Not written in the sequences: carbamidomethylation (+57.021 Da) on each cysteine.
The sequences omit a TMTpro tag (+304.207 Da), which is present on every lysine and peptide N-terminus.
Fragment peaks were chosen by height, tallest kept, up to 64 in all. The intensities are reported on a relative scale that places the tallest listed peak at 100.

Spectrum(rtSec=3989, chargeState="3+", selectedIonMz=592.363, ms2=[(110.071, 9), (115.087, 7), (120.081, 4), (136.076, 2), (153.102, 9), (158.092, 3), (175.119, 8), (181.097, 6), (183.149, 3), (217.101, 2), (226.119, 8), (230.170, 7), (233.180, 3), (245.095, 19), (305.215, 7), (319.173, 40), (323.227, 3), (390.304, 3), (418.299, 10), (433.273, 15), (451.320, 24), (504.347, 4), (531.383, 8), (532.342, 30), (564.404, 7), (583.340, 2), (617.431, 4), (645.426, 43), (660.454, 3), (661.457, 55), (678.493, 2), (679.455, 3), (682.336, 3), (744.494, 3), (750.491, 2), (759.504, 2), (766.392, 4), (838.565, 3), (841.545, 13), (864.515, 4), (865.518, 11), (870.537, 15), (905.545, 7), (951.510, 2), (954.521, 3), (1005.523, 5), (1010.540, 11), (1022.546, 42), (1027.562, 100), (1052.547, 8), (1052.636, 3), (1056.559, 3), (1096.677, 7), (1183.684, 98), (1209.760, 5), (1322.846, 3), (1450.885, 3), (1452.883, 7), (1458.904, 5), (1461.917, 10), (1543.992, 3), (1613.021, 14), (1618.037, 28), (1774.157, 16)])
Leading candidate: QVLPQPM[+15.9949]PIK (confident, 99%)
Modifications: oxidation on M7; Formula: C69[13C]14H141N15[15N]4O20S; Calculated mass: 1774.0672 Da; Cleavages seen: 7 of 9; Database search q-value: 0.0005
Ions assigned: y3+ (661.46), b3+ (645.43), b2+ (532.34), y1+ (451.32), b5+ (870.54), b1+ (433.27), y5-CH4SO+ (841.55), y5+ (905.55), y2+ (564.40), tag ion (305.22), a2+ (504.35), a3+ (617.43), y4-CH4SO+ (744.49)

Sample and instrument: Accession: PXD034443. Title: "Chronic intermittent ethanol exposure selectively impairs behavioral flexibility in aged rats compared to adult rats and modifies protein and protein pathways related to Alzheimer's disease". Species: Rattus norvegicus. Conditions of this sample: material: hippocampus; time: young adult (8 weeks old at start); tmt mix: ethanol gavage and water gavage rats; fraction: 12. The digesting enzyme was trypsin. The instrument used was Q Exactive HF.